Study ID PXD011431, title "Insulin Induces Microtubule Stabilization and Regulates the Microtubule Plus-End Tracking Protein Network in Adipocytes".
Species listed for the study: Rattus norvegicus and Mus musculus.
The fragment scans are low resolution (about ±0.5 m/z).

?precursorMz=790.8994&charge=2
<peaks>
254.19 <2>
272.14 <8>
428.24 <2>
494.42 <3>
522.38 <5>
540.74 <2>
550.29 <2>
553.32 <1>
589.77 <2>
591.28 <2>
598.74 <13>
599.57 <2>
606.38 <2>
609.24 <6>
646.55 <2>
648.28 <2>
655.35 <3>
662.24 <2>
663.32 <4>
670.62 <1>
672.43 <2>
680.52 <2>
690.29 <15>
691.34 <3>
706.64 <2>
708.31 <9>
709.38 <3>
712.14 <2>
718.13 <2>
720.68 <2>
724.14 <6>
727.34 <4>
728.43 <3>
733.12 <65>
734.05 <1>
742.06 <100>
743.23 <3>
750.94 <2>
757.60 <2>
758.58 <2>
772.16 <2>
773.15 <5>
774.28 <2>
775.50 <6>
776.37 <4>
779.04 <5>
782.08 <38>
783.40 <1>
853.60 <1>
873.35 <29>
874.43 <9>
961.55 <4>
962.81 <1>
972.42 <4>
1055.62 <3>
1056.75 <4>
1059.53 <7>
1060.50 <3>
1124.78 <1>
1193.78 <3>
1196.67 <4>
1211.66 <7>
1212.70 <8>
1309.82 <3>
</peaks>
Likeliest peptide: ASLLHSVPLHSS(+79.97)PR (75%); or ASLLHSVPLHS(+79.97)SPR (20%)
Localization is not certain.
Marked peaks, taking the likeliest candidate:
  742.06 parent-98(2+)
  782.08 parent-18(2+)
  873.35 y7
  690.29 b7-18
  598.74 y10(2+)
  708.31 b7
  272.14 y2 or b3
  1059.53 y9
  609.24 b6
  775.50 y7-98
  522.38 b5
  972.42 y8
  776.37 y6
  961.55 y9-98
  663.32 y5
  1196.67 y10
  691.34 b7-18 iso1
  1055.62 b10
  709.38 b7 iso1
  1060.50 y9 iso1
  494.42 a5
  428.24 y4-98